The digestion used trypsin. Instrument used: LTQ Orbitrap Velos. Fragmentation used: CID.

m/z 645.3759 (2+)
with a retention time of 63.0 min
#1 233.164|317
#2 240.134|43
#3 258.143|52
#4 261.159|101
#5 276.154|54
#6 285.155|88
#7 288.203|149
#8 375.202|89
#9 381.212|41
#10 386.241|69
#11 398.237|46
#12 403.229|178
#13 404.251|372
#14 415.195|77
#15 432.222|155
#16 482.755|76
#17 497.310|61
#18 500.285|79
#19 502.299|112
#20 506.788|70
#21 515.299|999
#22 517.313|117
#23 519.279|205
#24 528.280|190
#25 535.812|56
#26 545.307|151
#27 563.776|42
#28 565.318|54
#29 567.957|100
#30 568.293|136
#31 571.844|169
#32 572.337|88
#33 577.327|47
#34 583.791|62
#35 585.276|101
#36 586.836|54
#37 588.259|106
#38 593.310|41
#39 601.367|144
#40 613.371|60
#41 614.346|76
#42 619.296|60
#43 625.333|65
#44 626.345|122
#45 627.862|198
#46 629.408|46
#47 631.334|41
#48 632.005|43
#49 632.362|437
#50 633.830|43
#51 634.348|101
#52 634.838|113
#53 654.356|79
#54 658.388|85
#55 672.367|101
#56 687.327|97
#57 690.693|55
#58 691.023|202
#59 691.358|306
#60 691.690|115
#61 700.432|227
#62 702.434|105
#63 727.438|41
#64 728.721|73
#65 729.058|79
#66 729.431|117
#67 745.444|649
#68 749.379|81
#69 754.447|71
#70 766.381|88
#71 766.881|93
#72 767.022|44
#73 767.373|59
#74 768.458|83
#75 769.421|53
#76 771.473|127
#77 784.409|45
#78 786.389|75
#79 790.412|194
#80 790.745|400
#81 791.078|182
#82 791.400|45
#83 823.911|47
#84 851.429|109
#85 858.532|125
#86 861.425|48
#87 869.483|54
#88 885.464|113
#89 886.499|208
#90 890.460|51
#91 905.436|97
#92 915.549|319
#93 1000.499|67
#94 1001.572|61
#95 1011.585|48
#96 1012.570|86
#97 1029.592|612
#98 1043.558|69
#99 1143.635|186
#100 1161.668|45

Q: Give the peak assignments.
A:
m/z 276.154: y2
m/z 404.251: y3
m/z 519.279: y4
m/z 632.362: y5
m/z 745.444: y6
m/z 858.532: y7
m/z 915.549: y8
m/z 1029.592: y9
m/z 515.299: y9 2+
m/z 571.844: y10 2+
m/z 261.159: b2
m/z 375.202: b3
m/z 432.222: b4
m/z 545.307: b5
m/z 658.388: b6
m/z 771.473: b7
m/z 886.499: b8
m/z 1143.635: b10
m/z 258.143: y2-H2O
m/z 386.241: y3-H2O
m/z 614.346: y5-H2O
m/z 727.438: y6-H2O
m/z 1011.585: y9-H2O
m/z 1012.570: y9-NH3
m/z 506.788: y9-NH3 2+
m/z 415.195: b4-NH3
m/z 528.280: b5-NH3
m/z 754.447: b7-NH3
m/z 869.483: b8-NH3
m/z 233.164: a2
m/z 517.313: a5
m/z 285.155: ING internal
m/z 398.237: INGL internal

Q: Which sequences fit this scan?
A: FINGLIIDKEK
P(correct): 0.99

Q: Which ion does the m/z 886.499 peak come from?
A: At m/z 886.499 the ion is b8, which denotes the first 8 residues (FINGLIID), charge 1+.

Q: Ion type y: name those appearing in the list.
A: y2, y3, y4, y5, y6, y7, y8, y9 and y10.

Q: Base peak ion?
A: The peak at m/z 515.299 belongs to y9 2+, i.e. the last 9 residues (NGLIIDKEK), charge 2+.